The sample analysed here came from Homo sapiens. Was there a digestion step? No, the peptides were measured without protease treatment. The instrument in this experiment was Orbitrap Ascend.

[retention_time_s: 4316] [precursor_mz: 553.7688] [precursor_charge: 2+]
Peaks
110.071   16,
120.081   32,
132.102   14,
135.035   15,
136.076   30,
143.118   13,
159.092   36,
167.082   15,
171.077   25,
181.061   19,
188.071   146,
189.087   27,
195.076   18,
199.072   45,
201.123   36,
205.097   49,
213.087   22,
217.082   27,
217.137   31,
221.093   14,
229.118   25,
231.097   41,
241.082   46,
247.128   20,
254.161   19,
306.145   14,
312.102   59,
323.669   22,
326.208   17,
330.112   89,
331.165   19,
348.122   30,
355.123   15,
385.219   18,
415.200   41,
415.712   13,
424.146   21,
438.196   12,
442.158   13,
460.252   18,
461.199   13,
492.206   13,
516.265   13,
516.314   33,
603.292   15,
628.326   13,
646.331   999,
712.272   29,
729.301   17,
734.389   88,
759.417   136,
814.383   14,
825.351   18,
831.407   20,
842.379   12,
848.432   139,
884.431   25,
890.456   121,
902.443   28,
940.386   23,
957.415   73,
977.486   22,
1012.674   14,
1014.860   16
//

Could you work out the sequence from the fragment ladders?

The 2+ precursor ion, m/z 553.7688, has neutral mass 1105.523 Da.

y series, read from the C-terminus, beginning at water plus a proton (19.018):
y1 205.097: +186.079 = W
y2 306.145: +101.048 = T
y ion 646.331: +340.186 = an unresolved gap
y ion 759.417: +113.086 = L/I
y ion 890.456: +131.039 = M
y ion 977.486: +87.030 = S
From the final y ion to the full peptide (MH+): 129.04 = E

With a proton (1.007) as the starting point, the b ladder from the N-terminus reads:
b2 217.082: +216.075 = a mass that would fit C + L/I, or D + T, or E + S
b3 348.122: +131.040 = M
b ion 902.443: +554.321 = an unresolved gap
Gap from the last b ion to MH+ - H2O: 186.08 = W

From these steps alone: ESML(340.186 Da)TW. I and L are not distinguished.

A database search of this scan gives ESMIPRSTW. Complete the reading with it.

PRS accounts for the 340.186 gap (calc. 340.186).
Its calculated mass is 1105.523 Da, and the precursor gives 1105.523.

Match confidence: secure
What each peak is: 205.097 is y_1 +W, 306.145 is y_2 +T, 646.331 is y_5 +PRS, 323.669 is y_5^2+, 759.417 is y_6 +I, 890.456 is y_7 +M, 977.486 is y_8 +S, 217.082 is b_2 +ES, 348.122 is b_3 +M, 902.443 is b_8, 628.326 is y_5-H2O, 199.072 is b_2-H2O, 330.112 is b_3-H2O, 884.431 is b_8-H2O, 189.087 is a_2, 254.161 is int. PR, 159.092 is W immonium